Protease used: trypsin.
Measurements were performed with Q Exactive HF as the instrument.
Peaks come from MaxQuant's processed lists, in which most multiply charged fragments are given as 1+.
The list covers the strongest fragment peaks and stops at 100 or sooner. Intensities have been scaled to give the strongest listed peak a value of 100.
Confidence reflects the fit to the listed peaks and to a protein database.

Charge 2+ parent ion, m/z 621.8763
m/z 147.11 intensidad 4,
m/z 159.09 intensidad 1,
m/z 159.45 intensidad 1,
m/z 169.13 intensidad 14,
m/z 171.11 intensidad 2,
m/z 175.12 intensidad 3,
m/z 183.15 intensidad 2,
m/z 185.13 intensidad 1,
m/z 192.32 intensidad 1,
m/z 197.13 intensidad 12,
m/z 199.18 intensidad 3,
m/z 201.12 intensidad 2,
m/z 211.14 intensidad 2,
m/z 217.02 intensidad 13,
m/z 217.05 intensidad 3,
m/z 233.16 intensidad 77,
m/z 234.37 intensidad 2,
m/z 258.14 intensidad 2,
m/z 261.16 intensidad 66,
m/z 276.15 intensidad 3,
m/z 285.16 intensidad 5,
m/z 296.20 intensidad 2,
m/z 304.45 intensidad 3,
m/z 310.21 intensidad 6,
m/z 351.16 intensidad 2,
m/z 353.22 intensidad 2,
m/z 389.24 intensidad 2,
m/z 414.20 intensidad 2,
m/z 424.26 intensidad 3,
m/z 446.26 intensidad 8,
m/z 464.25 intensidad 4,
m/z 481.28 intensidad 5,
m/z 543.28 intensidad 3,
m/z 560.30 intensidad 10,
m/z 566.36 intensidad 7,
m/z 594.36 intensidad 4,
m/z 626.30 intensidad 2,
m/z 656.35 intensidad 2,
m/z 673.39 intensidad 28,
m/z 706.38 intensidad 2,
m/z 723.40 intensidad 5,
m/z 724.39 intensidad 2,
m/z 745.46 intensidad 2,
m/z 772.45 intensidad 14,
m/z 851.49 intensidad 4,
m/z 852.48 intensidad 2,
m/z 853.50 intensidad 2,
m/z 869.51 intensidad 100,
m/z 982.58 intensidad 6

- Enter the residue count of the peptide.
  Residue count: 11.

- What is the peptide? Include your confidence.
  - FLIPVLNGLEK	secure, 99%

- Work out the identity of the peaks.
  147.11 = y1, 276.15 = y2, 389.24 = y3, 446.26 = y4, 560.30 = y5, 673.39 = y6, 772.45 = y7, 869.51 = y8, 982.58 = y9, 261.16 = b2, 258.14 = y2-H2O, 543.28 = y5-NH3, 656.35 = y6-NH3, 851.49 = y8-H2O, 852.48 = y8-NH3, 233.16 = a2, 169.13 = int PV-CO, 171.11 = int GL, 183.15 = int IP-CO, 197.13 = int PV, 211.14 = int IP, 285.16 = int LNG, 310.21 = int IPV, 424.26 = int PVLN, 481.28 = int PVLNG, 594.36 = int PVLNGL

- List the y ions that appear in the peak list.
  y1, y2, y3, y4, y5, y6, y7, y8 and y9.